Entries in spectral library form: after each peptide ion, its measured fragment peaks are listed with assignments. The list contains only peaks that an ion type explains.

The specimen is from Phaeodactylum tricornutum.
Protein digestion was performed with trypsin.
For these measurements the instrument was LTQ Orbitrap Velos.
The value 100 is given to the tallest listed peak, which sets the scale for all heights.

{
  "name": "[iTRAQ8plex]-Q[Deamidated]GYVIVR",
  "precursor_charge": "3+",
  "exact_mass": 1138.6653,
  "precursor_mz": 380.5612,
  "msms": {"136.076": [100, "Y immonium"],"175.119": [37, "y1"],"185.164": [13, "VI-CO internal"],"193.097": [18, "GY-CO internal"],"213.160": [8, "VI internal"],"221.091": [4, "GY internal"],"257.161": [15, "y2-NH3"],"274.187": [27, "y2"],"305.210": [11, "tag ion"],"320.161": [4, "GYV internal"],"370.243": [3, "y3-NH3"],"387.271": [88, "y3"],"406.257": [5, "a1"],"434.252": [33, "b1"],"473.259": [4, "b2-H2O"],"486.340": [68, "y4"],"491.273": [60, "b2"],"626.341": [21, "a3"],"636.333": [3, "b3-H2O"],"649.396": [6, "y5"],"654.337": [34, "b3"],"706.425": [21, "y6"],"753.402": [3, "b4"]}
}
Conf.: 99%